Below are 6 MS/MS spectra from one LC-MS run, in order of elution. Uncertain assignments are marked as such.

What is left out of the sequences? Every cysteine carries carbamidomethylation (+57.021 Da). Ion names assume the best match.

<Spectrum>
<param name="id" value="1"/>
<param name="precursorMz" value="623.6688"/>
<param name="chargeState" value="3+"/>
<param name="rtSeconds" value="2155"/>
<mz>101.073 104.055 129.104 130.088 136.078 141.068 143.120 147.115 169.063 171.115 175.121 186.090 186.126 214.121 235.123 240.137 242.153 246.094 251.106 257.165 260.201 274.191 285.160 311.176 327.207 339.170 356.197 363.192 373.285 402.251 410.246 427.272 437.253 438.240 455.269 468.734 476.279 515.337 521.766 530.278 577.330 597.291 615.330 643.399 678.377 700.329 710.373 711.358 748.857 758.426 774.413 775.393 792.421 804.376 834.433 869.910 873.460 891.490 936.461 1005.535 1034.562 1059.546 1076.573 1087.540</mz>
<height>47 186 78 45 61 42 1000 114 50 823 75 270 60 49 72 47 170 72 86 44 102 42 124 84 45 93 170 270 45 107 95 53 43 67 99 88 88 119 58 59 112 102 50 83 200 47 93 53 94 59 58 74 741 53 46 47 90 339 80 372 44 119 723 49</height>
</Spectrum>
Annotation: none
Likeliest peptide: no confident match

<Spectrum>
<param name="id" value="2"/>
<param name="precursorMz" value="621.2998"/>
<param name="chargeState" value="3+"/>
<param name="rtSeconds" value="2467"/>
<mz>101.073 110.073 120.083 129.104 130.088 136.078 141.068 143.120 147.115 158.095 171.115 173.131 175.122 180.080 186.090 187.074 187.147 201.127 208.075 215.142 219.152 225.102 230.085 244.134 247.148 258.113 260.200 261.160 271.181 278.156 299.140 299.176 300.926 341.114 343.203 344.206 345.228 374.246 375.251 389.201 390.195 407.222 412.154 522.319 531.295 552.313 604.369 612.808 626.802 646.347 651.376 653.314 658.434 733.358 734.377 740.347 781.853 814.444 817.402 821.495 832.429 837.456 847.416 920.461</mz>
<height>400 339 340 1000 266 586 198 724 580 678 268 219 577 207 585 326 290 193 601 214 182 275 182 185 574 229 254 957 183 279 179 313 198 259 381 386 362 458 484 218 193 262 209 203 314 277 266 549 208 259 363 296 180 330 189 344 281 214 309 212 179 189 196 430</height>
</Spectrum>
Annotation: y(1) +R = 175.122, y(3) +GL = 345.228, y(5) +AD = 531.295, y(7) +SD = 733.358, y(11) 2+ = 626.802, y(13) 2+ +YM(+15.99) = 781.853, b(2) +NA = 186.090, b(3) +I = 299.176, a(2) = 158.095, a(3) = 271.181, imm. F = 120.083, imm. Y = 136.078
Likeliest peptide: NAIYM(+15.99)KEDFSDADGLR selected as M+1 - 0.75

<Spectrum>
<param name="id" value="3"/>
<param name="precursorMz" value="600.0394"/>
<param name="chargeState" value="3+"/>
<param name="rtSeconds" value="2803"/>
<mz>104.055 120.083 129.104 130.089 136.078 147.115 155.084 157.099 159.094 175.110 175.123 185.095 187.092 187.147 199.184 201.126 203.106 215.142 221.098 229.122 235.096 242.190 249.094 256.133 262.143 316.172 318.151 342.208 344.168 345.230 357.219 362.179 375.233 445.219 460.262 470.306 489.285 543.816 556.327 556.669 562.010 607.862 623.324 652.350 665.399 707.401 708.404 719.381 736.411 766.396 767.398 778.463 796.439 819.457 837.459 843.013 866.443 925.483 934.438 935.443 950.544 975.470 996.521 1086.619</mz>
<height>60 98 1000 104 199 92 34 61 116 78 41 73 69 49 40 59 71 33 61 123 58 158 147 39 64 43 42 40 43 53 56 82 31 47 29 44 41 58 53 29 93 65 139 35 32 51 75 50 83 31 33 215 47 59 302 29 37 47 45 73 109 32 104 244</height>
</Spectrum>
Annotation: y(1) +K = 147.115, y(2) +D = 262.143, y(3) +I = 375.233, y(7) = 819.457, y(10) +PGI = 1086.619, y(10) 2+ = 543.816, y(11) 2+ +K = 607.862, y(14) 2+ +DII = 778.463, y(15) 3+ +K = 562.010, b(2) +LK = 242.190, b(3) +D = 357.219, b(4) +I = 470.306, y(1)-H2O = 129.104, y(1)-NH3 = 130.089, internal DII = 342.208
Likeliest peptide: LKDIIKPGITTLEIDK selected as M+1 - 0.99
Chemical formula: C82H145N19O25
Explained intensity: 41%
Bond coverage: 10 of 15
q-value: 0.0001
Residues the ladder does not order: P7-I9, T10-E13

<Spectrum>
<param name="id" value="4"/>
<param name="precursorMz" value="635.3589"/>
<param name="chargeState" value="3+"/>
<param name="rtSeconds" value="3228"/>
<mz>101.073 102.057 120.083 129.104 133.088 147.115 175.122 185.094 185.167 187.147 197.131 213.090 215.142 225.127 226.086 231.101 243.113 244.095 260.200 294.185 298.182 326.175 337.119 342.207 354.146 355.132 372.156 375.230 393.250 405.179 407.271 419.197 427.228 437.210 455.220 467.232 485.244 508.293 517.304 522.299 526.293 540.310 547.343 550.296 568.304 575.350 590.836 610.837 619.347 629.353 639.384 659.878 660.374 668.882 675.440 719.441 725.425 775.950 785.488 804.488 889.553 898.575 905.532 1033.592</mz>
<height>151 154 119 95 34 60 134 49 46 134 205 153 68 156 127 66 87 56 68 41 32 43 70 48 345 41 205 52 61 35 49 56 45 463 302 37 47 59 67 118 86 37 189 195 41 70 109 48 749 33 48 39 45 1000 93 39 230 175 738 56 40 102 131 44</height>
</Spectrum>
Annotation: y(1) +R = 175.122, y(4) +PFK = 547.343, y(5) +K = 675.440, y(6) +E = 804.488, y(7) +T = 905.532, y(8) +Q = 1033.592, y(8) 2+ = 517.304, y(9) 2+ +F = 590.836, y(10) 2+ +G = 619.347, y(11) 2+ +V = 668.882, y(12) 2+ +I = 725.425, y(13) 2+ +T = 775.950, b(2) +E(-18.01)L = 225.127, b(4) +ET = 455.220, b(5) +I = 568.304, y(8)-H2O 2+ = 508.293, y(10)-NH3 2+ = 610.837, y(11)-H2O 2+ = 659.878, y(11)-NH3 2+ = 660.374, b(4)-H2O = 437.210, b(5)-H2O = 550.296, a(2) = 197.131, a(3) = 326.175, a(4) = 427.228, a(5) = 540.310, precursor-H2O 3+ = 629.353, internal TI-CO = 187.147, internal ET-H2O = 213.090, internal TI = 215.142, internal ET = 231.101, imm. Q = 101.073, imm. E = 102.057, imm. F = 120.083
Likeliest peptide: E(-18.01)LETIVGFQTEKPFKR - 0.45 / ELE(-18.01)TIVGFQTEKPFKR - 0.40
Too few site-determining ions to place the modification firmly.

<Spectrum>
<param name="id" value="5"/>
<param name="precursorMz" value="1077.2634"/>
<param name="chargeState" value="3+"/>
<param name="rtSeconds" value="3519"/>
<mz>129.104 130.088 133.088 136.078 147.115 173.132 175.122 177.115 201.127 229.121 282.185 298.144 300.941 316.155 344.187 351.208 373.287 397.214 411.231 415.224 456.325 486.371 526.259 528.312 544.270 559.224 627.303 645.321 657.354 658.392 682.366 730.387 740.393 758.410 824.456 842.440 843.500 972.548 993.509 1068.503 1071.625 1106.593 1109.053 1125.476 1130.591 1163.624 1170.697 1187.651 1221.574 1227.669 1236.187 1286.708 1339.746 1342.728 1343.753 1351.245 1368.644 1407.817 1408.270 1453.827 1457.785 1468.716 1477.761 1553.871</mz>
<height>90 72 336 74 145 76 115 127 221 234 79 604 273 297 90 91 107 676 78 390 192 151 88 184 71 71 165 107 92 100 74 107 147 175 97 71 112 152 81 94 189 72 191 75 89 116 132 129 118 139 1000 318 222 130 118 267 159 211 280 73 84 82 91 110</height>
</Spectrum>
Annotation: y(1) +K = 147.115, y(3) +LI = 373.287, y(4) +I = 486.371, y(7) +QND = 843.500, y(8) +E = 972.548, y(9) +V = 1071.625, y(10) +V = 1170.697, y(20) 2+ = 1187.651, y(21) 2+ +P = 1236.187, y(22) 2+ +T = 1286.708, y(23) 2+ +E = 1351.245, b(2) +DL = 229.121, b(3) +S = 316.155, b(4) +V = 415.224, b(5) +I = 528.312, b(6) +E = 657.354, b(7) +T = 758.410, y(1)-H2O = 129.104, y(1)-NH3 = 130.088, y(21)-NH3 2+ = 1227.669, y(23)-NH3 2+ = 1342.728, b(3)-H2O = 298.144, b(4)-H2O = 397.214, b(7)-H2O = 740.393, a(2) = 201.127, internal IET = 344.187, imm. Y = 136.078
Likeliest peptide: DLSVIETPPANRYPIQTYVVEQNDILIK selected as M+1 - 0.90
Chemical formula: C146H234N36O46
Explained intensity: 58%
Bond coverage: 14 of 27
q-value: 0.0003
Source protein: Transcription-repair-coupling factor (mfd, A0A2X0SDE7)
Position in protein: 796-823
Residues the ladder does not order: D1-L2, P9-Y18, Q22-D24

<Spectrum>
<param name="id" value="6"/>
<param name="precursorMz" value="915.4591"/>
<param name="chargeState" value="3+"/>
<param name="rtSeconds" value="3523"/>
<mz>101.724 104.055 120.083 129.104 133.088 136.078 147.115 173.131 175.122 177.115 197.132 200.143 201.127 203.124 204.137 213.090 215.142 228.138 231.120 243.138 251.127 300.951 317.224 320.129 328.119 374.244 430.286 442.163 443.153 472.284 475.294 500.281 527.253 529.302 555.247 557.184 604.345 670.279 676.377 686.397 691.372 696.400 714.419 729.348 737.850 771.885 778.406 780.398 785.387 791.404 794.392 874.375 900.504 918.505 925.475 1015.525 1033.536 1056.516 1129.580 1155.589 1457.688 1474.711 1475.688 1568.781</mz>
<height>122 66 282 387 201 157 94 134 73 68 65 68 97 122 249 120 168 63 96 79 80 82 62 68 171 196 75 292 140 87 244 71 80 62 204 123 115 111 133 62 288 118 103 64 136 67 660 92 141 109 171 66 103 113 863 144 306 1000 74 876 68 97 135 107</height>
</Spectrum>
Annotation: y(1) +K = 147.115, y(2) +G = 204.137, y(3) +L = 317.224, y(4) +G = 374.244, y(5) +T = 475.294, y(6) +E = 604.345, y(7) +S = 691.372, y(8) +S = 778.406, y(9) +F = 925.475, y(10) +M = 1056.516, y(11) +V = 1155.589, b(2) +EI = 243.138, b(4) +KE = 500.281, b(6) +TL = 714.419, b(8) +GF = 918.505, b(9) +D = 1033.536, b(13) 2+ = 737.850, b(14) 2+ +I = 794.392, y(1)-H2O = 129.104, b(3)-H2O 2+ = 177.115, b(6)-H2O = 696.400, b(9)-H2O = 1015.525, b(14)-H2O 2+ = 785.387, a(2) = 215.142, a(4) = 472.284, internal NI-CO = 200.143, internal VM-CO = 203.124, internal DP = 213.090, internal NI = 228.138, internal VM = 231.120, internal GFD = 320.129, internal DPD = 328.119, internal PDDN = 442.163, internal PDDNI = 555.247, imm. M = 104.055, imm. F = 120.083
Likeliest peptide: EIKETLGFDPDDNIVMFSSETGLGK selected as M+2 - 0.99
Chemical formula: C120H188N28O43S
Explained intensity: 75%
Bond coverage: 17 of 24
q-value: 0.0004
Source protein: Probable GTP-binding protein EngB (engB, A0A1D2KQB9)
Position in protein: 158-182
Residues the ladder does not order: E1-I2, K3-E4, T5-L6, G7-F8, P10-N13

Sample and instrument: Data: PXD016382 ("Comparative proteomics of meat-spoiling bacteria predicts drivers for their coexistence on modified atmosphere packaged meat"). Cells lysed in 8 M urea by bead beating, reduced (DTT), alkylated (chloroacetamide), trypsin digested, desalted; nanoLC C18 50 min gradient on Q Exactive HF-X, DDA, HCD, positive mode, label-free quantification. Sample conditions: material: bacterial cells; medium: meat simulation medium; time: exponential growth phase. Proteins were digested with trypsin. Fragmentation: HCD; instrument: Q Exactive HF-X.